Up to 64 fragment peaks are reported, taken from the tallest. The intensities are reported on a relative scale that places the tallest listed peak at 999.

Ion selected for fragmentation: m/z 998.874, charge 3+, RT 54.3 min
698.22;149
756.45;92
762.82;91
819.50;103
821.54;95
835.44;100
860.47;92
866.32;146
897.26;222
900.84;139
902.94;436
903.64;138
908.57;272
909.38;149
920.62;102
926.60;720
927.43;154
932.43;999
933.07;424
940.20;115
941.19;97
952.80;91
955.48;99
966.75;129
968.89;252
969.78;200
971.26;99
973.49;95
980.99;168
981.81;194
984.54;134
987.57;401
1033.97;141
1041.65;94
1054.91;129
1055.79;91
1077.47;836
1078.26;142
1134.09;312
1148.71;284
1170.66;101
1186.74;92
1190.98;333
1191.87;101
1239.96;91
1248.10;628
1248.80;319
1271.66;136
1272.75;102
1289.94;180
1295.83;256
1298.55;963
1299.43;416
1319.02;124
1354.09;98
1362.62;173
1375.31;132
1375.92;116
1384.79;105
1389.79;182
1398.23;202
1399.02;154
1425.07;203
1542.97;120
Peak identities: 698.22 [y13 2+], 762.82 [y14 2+ +E], 900.84 [y16 2+ +YL], 1033.97 [y18 2+ +EH], 1077.47 [y19 2+ +S], 1134.09 [y20 2+ +L], 1190.98 [y21 2+ +N], 1248.10 [y22 2+ +N], 1298.55 [y23 2+ +T], 1362.62 [y24 2+ +Q], 1398.23 [y25 2+ +A], 932.43 [y25 3+], 971.26 [b17 2+], 1319.02 [b24 2+], 1375.31 [b25 2+ +L], 1425.07 [b26 2+ +V]
Match: SIAQTNNLSEHYLEQLVSPLRNAGLVK - very high, 99%
Molecular formula: C131H216N38O42; Protein's organism: Bacillus subtilis

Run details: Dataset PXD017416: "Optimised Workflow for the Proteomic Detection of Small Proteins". Organism: Bacillus subtilis subsp. subtilis str. 168. Sample details: strain: 168 trp+; material: cells (intracellular proteins); extract: Lys-C digest; method: LTQ Orbitrap Elite, CID. Fragmentation technique: CID. Low-resolution MS/MS; allow 0.5 m/z on fragment masses.